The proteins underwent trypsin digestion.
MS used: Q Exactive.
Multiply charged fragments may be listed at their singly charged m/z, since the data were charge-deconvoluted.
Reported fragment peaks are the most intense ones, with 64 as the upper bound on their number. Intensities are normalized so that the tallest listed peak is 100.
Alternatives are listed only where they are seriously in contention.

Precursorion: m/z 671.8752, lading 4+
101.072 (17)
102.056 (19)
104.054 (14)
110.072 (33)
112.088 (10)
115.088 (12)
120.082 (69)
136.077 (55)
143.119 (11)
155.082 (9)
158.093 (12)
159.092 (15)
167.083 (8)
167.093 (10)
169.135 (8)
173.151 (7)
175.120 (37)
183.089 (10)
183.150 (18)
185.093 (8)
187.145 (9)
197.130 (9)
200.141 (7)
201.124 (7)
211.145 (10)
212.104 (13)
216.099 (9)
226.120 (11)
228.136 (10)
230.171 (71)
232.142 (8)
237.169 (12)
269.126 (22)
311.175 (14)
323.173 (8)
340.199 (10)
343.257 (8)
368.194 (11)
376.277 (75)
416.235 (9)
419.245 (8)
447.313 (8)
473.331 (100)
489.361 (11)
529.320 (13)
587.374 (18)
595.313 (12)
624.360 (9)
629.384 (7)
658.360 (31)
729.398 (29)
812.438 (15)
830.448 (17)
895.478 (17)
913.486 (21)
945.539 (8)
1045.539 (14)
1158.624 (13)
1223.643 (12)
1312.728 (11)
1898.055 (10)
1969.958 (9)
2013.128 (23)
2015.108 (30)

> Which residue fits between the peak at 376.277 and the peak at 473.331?
A gap of 97.054 fits proline (P), residue mass 97.053.

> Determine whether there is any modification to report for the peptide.
Yes: a TMT 6/10/11-plex tag on the N-terminus and a TMT 6/10/11-plex tag on K21.

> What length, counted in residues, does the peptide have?
21 amino acid residues.

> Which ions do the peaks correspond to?
y1 +K[TMT6plex] = 376.277 | y2 +P = 473.331 | y2++ = 237.169 | y3 +N = 587.374 | y6 +MNL = 945.539 | y10 = 1312.728 | b2 +[TMT6plex]-DA = 416.235 | b3 +L = 529.320 | b4 +E = 658.360 | b5 +A = 729.398 | b6 +T = 830.448 | b8 +TN = 1045.539 | b9 +L = 1158.624 | b6-H2O = 812.438 | b7-H2O = 913.486 | internal PNG = 269.126 | internal PNGV = 368.194 | imm E = 102.056 | imm M = 104.054 | cleaved tag = 230.171

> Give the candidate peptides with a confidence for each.
  [TMT6plex]-DALEATTNLTIPNGVMNLNPK[TMT6plex] (0.99)

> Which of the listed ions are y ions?
y1, y2, y3, y6 and y10.

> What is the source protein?
ABC transporter substrate-binding protein (H16_A3003, Q0K7E2), residues 342 to 362.

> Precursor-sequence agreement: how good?
Error +3.6 ppm vs. calculated m/z 671.8728.